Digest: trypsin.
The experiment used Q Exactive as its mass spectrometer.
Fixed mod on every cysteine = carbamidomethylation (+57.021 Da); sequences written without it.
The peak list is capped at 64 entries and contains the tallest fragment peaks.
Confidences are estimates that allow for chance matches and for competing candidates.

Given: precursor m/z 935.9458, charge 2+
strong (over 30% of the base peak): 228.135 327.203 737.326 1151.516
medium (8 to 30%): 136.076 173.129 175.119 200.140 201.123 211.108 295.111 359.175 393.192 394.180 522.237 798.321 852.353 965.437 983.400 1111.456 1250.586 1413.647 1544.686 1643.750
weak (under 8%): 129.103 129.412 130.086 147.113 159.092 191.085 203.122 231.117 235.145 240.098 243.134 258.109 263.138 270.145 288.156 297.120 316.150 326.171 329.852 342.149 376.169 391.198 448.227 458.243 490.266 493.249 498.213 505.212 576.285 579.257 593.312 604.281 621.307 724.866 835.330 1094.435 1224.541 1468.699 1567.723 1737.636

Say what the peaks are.
136.076 -> Imm-Y, 159.092 -> Imm-W, 175.119 -> y1, 200.140 -> a2, 203.122 -> internal VM-CO, 211.108 -> b2-NH3, 228.135 -> b2, 231.117 -> internal VM, 235.145 -> internal YV-CO, 263.138 -> internal YV, 295.111 -> internal MY, 327.203 -> b3, 359.175 -> internal QVM, 376.169 -> y3-NH3, 393.192 -> y3, 394.180 -> internal VMY, 458.243 -> b4, 493.249 -> internal VMYV, 505.212 -> y4-NH3, 522.237 -> y4, 579.257 -> y5, 593.312 -> a5, 604.281 -> b5-NH3, 621.307 -> b5, 737.326 -> y7, 835.330 -> y8-NH3, 852.353 -> y8, 965.437 -> y9, 1151.516 -> y10, 1250.586 -> y11, 1413.647 -> y12, 1544.686 -> y13, 1643.750 -> y14

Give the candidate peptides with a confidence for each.
VQVMYVWIDGTGESMR - firm
Probable second peptide in the scan: SISMTSFTQQEIETLQGQGNEYCR (3+, m/z 936.43): 201.123 -> b2, 288.156 -> b3, 498.213 -> y3, 798.321 -> y6, 983.400 -> y8, 1111.456 -> y9, 1224.541 -> y10, 1567.723 -> y13